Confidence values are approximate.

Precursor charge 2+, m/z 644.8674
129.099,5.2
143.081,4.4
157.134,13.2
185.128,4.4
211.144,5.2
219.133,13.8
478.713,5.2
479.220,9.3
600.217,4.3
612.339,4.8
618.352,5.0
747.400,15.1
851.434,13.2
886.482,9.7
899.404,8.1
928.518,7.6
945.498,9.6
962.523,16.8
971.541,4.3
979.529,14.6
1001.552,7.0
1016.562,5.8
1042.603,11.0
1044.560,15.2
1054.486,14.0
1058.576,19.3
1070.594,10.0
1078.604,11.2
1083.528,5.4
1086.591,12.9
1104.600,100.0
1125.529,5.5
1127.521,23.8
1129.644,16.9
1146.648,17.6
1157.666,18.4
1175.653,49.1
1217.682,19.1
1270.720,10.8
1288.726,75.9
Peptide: IPVKSGGPHGAGVL
Conf.: 90%
Alternatives: none close
PTMs: none
Chemical formula: C58H97N17O16
Precursor error: -7.5 ppm
Explained intensity: 19%
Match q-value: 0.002
Measured neutral mass: 1287.720 Da
Stretches of unproven order: S5-A11, V13-L14
Peak annotations:
851.434 → y10
979.529 → y11
1078.604 → y12
1175.653 → y13
211.144 → b2
1001.552 → b11
1058.576 → b12

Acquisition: This one is from Homo sapiens. The sample: strain: C1R.B*07:02; material: B-lymphoblastoid cells; genotype: transfected with HLA-B*07:02; treatment: uninfected; extract: HLA class I peptides immunopurified with W6/32 antibody; fraction: pool 3. These are peptides measured without any protease digest. MS instrument: Q Exactive.